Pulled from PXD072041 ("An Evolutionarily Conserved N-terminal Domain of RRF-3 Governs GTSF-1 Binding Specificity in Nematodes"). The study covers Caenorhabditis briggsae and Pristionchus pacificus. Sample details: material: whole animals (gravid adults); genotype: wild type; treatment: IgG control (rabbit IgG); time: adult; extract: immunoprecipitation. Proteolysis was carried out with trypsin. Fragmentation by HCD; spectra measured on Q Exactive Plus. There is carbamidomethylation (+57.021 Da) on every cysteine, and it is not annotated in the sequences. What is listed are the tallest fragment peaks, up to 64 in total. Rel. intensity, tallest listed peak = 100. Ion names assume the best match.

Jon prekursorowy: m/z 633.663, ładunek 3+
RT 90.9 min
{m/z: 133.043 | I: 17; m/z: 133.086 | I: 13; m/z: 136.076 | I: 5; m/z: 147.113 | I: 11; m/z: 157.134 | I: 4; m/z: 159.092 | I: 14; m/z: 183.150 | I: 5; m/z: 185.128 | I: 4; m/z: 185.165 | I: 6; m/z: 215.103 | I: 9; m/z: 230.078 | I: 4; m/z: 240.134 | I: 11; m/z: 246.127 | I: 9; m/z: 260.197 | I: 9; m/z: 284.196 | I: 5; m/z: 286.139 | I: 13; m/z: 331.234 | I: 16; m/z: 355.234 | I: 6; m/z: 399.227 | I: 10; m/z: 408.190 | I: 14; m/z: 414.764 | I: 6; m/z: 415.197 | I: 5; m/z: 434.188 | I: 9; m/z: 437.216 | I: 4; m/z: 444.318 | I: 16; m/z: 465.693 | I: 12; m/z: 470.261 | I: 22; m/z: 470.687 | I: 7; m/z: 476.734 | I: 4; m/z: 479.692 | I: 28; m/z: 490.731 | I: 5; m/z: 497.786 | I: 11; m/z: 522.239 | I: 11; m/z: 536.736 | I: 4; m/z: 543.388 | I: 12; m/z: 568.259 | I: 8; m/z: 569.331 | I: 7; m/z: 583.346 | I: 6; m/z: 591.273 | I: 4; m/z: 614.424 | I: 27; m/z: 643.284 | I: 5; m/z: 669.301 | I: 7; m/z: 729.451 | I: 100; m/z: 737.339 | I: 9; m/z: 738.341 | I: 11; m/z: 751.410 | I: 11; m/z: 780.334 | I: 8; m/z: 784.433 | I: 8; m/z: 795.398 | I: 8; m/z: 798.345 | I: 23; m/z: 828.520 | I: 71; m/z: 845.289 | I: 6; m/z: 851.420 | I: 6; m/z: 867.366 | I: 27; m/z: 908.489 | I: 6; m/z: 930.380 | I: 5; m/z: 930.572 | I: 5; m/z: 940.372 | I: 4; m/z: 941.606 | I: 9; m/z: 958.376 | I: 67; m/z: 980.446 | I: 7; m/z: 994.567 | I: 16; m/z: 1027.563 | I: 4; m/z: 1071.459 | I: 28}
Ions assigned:
mz,ion
147.113,y1 +K
260.197,y2 +I
331.234,y3 +A
444.318,y4 +L
543.388,y5 +V
614.424,y6 +A
729.451,y7 +D
828.520,y8 +V
414.764,y8^2
941.606,y9 +I
185.128,b2 +LA
437.216,b4 +DH
568.259,b5 +M
669.301,b6 +T
798.345,b7 +E
958.376,b8 +C
479.692,b8^2
1071.459,b9 +I
643.284,b11^2 +VD
780.334,b7-18
940.372,b8-18
470.687,b8-18^2
157.134,a2
930.380,a8
215.103,int. VD
284.196,int. AVL
286.139,int. VDA
355.234,int. AVLA
399.227,int. IVDA
133.043,imm. C(cam)
Sequences that fit:
- LADHMTECIVDAVLAIK [99%]
Mods: only the fixed ones
Calculated monoisotopic mass: 1897.9642 Da
Intensity explained: 64%
Cleavages seen: 14 of 16
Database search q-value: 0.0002
Protein: Cct-6 (WBGene00281866, A0A8R1Z1A9)
Location: 164-180
Measured neutral mass: 1897.967 Da